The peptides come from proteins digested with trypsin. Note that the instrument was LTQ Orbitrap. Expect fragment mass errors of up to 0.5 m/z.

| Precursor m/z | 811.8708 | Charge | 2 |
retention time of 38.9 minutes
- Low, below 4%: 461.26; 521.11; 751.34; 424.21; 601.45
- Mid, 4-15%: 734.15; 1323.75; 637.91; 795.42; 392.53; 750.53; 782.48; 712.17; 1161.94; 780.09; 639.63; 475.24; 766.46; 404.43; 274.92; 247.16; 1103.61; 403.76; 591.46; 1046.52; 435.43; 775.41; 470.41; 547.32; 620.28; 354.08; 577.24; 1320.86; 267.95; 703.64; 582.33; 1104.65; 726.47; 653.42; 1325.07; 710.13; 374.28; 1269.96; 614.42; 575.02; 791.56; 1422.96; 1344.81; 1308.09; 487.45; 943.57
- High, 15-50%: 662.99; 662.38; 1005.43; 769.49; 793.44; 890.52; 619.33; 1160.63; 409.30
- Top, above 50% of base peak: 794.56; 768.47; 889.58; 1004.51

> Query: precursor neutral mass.
With 1.00728 as the proton mass, (m/z − 1.00728) × 2 = 1621.727 Da.

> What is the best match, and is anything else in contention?
AEVYGVDPTNESGER (99%)

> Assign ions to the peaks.
577.24: y5; 889.58: y8; 1004.51: y9; 1103.61: y10; 1160.63: y11; 1323.75: y12; 662.38: y12^2; 712.17: y13^2; 619.33: b6; 1046.52: b10; 775.41: y7-NH3; 601.45: b6-H2O; 435.43: a4; 591.46: a6; 620.28: b6 13C; 890.52: y8 13C; 1005.43: y9 13C; 1104.65: y10 13C

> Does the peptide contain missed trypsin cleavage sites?
Zero missed sites.

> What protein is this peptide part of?
Chorismate mutase (ARO7, P32178), residues 209 to 223.

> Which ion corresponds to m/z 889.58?
m/z 889.58 is due to y8, that is, the last 8 residues (PTNESGER), charge 1+.

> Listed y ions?
y5, y8, y9, y10, y11, y12 and y13.